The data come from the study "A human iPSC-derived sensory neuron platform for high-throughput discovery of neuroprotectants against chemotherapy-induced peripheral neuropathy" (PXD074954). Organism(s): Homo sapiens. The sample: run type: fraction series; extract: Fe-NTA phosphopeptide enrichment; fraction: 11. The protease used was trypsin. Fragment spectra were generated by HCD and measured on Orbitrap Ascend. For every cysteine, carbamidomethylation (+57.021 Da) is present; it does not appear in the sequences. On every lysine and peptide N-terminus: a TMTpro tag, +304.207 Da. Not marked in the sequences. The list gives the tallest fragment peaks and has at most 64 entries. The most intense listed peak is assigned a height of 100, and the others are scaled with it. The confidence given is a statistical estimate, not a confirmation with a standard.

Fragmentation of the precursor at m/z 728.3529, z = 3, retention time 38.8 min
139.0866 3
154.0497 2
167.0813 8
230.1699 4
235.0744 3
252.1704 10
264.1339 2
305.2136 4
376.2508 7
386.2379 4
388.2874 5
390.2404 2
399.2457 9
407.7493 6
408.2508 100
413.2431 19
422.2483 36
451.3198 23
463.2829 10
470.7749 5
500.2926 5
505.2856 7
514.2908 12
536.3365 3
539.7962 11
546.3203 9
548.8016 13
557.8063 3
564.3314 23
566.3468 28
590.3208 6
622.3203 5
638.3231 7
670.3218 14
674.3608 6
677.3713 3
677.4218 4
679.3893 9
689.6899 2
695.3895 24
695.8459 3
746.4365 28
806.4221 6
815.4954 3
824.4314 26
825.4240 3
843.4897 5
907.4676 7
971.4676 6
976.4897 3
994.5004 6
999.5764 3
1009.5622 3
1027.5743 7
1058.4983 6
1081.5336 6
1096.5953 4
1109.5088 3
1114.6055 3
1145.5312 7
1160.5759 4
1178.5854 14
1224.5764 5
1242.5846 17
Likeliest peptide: ASTIS[Phospho]PPSSM[Oxidation]EEDK
Probability: 0.99
Theoretical neutral mass: 2182.0362 Da
Bond coverage: 13 of 13
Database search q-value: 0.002
From protein: Microtubule-associated protein 1B (MAP1B, P46821)
Position in protein: 1204-1217
Precursor neutral mass: 2182.037 Da
Cleavage: one end was not made by the enzyme
Residues whose order the peaks leave open: none
Fragment annotation: [(235.0744, "internal SM[Oxidation]"), (305.2136, "tag ion"), (376.2508, "b1"), (451.3198, "y1"), (463.2829, "b2"), (536.3365, "a3"), (546.3203, "b3-H2O"), (564.3314, "b3"), (566.3468, "y2"), (638.3231, "y9-CH4SO^2"), (670.3218, "y9^2"), (677.4218, "b4"), (695.3895, "y3"), (746.4365, "b5-H3PO4"), (806.4221, "y4-H2O"), (824.4314, "y4"), (843.4897, "b6-H3PO4"), (907.4676, "y5-CH4SO"), (971.4676, "y5"), (994.5004, "y6-CH4SO"), (1027.5743, "b8-H3PO4"), (1058.4983, "y6"), (1081.5336, "y7-CH4SO"), (1114.6055, "b9-H3PO4"), (1145.5312, "y7"), (1178.5854, "y8-CH4SO"), (1224.5764, "y8-H2O"), (1242.5846, "y8")]